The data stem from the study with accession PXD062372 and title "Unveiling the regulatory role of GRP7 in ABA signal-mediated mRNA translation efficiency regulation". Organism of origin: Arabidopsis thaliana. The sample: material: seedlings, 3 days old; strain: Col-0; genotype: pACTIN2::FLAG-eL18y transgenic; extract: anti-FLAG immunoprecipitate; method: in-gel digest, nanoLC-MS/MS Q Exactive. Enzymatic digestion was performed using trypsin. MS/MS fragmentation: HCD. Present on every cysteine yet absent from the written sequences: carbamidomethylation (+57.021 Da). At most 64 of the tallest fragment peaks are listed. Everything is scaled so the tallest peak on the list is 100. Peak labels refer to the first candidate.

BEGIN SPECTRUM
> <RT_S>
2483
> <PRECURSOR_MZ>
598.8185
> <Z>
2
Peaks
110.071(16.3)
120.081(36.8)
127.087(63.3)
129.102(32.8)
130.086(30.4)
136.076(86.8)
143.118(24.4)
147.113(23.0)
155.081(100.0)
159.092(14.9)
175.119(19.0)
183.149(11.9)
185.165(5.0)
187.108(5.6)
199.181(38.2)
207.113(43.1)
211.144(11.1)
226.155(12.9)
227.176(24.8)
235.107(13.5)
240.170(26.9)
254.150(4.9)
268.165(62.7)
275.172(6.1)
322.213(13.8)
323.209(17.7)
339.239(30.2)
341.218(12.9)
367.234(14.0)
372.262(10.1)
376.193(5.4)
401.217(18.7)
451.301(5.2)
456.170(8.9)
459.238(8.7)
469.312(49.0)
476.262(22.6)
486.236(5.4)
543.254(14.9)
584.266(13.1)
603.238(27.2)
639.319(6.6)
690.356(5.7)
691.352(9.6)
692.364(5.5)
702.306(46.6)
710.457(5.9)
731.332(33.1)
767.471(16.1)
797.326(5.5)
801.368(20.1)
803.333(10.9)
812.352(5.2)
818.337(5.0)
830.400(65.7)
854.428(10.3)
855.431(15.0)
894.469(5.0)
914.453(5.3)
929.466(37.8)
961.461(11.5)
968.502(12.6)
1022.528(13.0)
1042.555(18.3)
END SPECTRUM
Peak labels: 147.113 = y1; 275.172 = y3; 584.266 = y6; 731.332 = y7; 830.400 = y8; 929.466 = y9; 1042.555 = y10; 155.081 = b2; 268.165 = b3; 367.234 = b4; 129.102 = y1-H2O; 130.086 = y1-NH3; 127.087 = a2; 240.170 = a3; 339.239 = a4; 120.081 = imm(F)
Peptide call: GPLVVFGTEGAK and a sodium ion in place of a proton (+21.982 Da), position not fixed by the fragments
Reliability: probable
Alternative assignments: -
Measured neutral mass: 1195.622 Da